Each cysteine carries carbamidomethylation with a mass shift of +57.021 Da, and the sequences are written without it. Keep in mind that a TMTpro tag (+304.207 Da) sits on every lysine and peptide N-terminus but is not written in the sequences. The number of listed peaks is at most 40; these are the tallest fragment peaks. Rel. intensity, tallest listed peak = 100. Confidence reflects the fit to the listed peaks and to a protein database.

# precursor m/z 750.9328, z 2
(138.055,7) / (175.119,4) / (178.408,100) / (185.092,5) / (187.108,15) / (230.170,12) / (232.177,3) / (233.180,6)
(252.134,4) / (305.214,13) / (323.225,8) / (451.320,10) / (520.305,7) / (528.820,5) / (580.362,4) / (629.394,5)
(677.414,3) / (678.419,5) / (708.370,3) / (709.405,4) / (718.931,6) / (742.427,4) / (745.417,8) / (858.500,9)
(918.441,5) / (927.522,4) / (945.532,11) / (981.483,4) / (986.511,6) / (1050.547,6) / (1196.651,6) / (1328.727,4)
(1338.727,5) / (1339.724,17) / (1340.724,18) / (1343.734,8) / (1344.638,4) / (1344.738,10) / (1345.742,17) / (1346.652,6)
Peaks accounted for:
451.320 → y1
580.362 → y2
709.405 → y3
986.511 → y5
629.394 → b3
1050.547 → b6
305.214 → tag ion
Proposed peptide: PLNYEEK
Match confidence: more likely than not, 65%
Close rivals: LPNYEEK - less likely, 20%
The fragments do not clearly separate these candidates.
Neutral mass: 1499.851 Da

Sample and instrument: The specimen is from Homo sapiens. Recorded for this sample: strain: HCT116; material: cell lysate; extract: soluble fraction after 48-58 °C heat gradient; multiplexed treatments: water control, O-acetyl-ADP-ribose, ADP-ribose, nicotinamide, NAD, AMP (1 mM each). Digestion was done with trypsin. Precursors were fragmented using HCD; instrument: Orbitrap Fusion Lumos.